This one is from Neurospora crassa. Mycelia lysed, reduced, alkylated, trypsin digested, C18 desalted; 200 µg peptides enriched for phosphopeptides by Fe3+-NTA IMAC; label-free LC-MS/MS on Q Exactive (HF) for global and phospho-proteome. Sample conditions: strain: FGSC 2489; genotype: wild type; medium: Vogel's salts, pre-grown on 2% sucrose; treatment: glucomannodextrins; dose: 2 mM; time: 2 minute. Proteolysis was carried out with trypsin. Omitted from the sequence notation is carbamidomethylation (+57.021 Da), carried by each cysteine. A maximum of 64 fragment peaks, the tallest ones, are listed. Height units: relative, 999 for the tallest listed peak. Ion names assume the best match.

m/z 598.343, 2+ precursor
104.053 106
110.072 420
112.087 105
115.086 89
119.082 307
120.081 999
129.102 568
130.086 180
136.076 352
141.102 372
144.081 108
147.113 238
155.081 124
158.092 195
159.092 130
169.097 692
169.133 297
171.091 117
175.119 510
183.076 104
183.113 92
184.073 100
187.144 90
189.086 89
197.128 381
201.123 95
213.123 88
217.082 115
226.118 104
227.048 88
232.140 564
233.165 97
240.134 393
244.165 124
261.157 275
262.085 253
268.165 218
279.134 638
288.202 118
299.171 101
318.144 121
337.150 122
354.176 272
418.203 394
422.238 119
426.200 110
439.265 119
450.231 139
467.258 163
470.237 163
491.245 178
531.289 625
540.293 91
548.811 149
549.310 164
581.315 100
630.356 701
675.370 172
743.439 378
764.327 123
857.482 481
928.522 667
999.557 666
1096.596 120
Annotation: 175.119 (y1 +R); 232.140 (y2 +G); 418.203 (y4 +GE); 531.289 (y5 +L); 630.356 (y6 +V); 743.439 (y7 +L); 857.482 (y8 +N); 928.522 (y9 +A); 999.557 (y10 +A); 548.811 (y11++ +P); 197.128 (b2 +VP); 268.165 (b3 +A); 158.092 (y1-NH3); 540.293 (y11-NH3++); 169.133 (a2); 141.102 (internal PA-CO); 169.097 (internal PA); 240.134 (internal PAA); 299.171 (internal ANL); 354.176 (internal PAAN); 467.258 (internal PAANL); 112.087 (Imm-R-NH3); 549.310 (y11++ isotope)
Interpretation: VPAANLVLGEGR
Chance of being right: 99%
Mods: none
Chemical formula: C52H90N16O16
Theoretical neutral mass: 1194.6721 Da
Intensity explained: 52%
Bonds covered: 10 of 11
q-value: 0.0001
Source protein: Acyl-CoA dehydrogenase family member 11 (acd-3, Q1K855)
Residues: 248-259
Measured neutral mass: 1194.671 Da